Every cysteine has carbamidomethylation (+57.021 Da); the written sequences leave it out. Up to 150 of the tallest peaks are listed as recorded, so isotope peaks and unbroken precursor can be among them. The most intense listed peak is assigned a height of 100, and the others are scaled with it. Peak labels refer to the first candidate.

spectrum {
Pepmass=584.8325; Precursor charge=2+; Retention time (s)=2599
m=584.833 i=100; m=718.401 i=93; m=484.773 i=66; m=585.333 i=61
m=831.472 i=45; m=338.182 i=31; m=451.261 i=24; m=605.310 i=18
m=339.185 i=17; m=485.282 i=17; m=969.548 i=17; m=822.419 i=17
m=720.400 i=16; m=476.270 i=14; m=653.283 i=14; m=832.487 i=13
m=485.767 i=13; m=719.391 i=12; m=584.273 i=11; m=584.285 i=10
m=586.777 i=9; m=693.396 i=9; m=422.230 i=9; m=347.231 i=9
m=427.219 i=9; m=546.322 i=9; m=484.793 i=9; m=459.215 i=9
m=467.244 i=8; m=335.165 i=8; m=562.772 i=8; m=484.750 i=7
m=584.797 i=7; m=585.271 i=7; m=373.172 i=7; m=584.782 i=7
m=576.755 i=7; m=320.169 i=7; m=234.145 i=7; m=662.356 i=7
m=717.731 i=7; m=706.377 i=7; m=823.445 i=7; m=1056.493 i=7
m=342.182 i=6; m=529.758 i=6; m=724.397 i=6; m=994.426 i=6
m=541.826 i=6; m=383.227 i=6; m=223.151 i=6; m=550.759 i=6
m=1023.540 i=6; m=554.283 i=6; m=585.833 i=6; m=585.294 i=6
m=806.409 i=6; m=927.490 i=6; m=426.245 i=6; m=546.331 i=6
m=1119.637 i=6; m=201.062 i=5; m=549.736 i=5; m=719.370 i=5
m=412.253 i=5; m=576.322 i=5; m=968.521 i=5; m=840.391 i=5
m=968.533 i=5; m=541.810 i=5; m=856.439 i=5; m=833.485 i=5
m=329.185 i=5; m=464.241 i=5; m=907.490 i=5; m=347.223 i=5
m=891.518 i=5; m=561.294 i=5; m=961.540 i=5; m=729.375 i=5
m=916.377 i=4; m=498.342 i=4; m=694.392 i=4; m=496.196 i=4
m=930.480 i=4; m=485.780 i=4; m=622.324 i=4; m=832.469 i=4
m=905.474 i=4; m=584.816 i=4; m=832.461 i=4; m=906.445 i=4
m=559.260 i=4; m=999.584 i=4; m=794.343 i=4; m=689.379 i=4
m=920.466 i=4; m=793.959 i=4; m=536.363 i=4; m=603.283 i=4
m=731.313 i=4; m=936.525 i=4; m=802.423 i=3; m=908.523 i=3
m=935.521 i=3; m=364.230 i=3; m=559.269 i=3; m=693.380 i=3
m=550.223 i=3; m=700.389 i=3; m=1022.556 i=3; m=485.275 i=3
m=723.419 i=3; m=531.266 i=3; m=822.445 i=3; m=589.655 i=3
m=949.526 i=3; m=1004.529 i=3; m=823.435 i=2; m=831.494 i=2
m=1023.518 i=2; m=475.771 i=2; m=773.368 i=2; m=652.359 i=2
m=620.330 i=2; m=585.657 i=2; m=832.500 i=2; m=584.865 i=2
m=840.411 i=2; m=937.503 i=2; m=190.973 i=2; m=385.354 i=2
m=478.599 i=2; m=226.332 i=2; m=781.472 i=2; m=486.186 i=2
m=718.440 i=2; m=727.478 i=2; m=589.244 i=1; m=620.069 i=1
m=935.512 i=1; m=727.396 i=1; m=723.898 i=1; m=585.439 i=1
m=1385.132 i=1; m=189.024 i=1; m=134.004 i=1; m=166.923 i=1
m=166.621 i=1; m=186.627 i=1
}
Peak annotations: 584.833 is p++ | 718.401 is y6+ | 484.773 is y8++ | 831.472 is y7+ | 338.182 is b3+ | 451.261 is b4+ | 605.310 is y5+ | 476.270 is y4+ | 693.396 is b6+ | 347.231 is y3+ | 320.169 is b3-H2O+ | 234.145 is y2+ | 546.331 is b5-H2O+ | 576.322 is p-NH3++ | 968.533 is y8+ | 832.469 is y7+ 13C | 936.525 is b8+ 13C | 935.521 is b8+ | 700.389 is y6-H2O+ | 1022.556 is b9+ | 485.275 is y8++ 13C | 822.445 is b7+ | 1004.529 is b9-H2O+ | 475.771 is y8-H2O++
Sequences that fit: {"SLHILEELSK": "near certain, 99%"}
Matched intensity: 39%; Backbone bonds with an ion: 8 of 9; Source protein: Uncharacterized protein (NEF87_004809, A0ABY6I1E4); Taxon: Candidatus Lokiarchaeum; Measured neutral mass: 1167.650 Da; Order not shown by the fragments: S1-L2

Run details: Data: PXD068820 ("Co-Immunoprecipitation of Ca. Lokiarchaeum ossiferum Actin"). Sample from Candidatus Lokiarchaeum ossiferum. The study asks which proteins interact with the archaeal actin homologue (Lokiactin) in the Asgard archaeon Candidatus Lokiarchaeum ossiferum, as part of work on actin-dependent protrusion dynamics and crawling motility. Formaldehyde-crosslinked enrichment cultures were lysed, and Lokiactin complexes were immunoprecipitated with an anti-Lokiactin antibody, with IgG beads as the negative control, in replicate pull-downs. Experimental condition: material: formaldehyde-crosslinked cell lysate; treatment: anti-Lokiactin antibody pull-down; extract: immunoprecipitation, on-bead digest. The peptides come from proteins digested with trypsin. Spectra from timsTOF HT.